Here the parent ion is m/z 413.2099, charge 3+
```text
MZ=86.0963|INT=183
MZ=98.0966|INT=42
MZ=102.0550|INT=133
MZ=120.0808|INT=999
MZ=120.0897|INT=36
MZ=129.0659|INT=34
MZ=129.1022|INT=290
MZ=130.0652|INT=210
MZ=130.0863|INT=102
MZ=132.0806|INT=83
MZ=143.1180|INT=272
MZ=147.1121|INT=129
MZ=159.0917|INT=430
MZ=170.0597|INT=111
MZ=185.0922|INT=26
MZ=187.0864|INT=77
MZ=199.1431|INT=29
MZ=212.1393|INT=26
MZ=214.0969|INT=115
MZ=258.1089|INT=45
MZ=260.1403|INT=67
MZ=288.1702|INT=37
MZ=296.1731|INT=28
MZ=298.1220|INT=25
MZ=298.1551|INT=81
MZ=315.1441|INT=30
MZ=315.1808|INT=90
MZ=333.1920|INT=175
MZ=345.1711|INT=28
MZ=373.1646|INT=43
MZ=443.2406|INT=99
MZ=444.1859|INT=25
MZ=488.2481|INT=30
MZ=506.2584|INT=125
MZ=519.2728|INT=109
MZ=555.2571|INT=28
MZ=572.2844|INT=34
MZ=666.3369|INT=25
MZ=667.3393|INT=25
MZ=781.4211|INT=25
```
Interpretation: KWQEFWWK (confidence 99%)
Mods: none
Elemental formula: C64H80N14O12
Calculated mass: 1236.6080 Da
Error: -0.1 ppm
Intensity explained: 66%
Backbone bonds with an ion: 7 of 7
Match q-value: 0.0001
Observed mass: 1236.608 Da
Identified fragments: {"imm F": 120.0808, "imm W": 159.0917, "y1-H2O": 129.1022, "y2": 333.1920, "imm E": 102.0550, "y1": 147.1121, "y3": 519.2728, "y1-NH3": 130.0863, "b3": 443.2406, "b2": 315.1808, "b2-NH3": 298.1551, "y3++": 260.1403, "internal QE": 258.1089, "internal WW": 373.1646, "b4": 572.2844, "internal WQ": 315.1441, "internal WW-CO": 345.1711, "y7++": 555.2571, "internal WQE": 444.1859, "y4": 666.3369}

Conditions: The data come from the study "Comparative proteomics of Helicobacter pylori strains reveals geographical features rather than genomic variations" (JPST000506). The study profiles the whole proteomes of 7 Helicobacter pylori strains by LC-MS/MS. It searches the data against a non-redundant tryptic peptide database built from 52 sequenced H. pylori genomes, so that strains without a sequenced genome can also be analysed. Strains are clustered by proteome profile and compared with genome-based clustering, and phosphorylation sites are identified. Sample conditions: organism: Helicobacter pylori. Enzymatic digestion was performed using trypsin.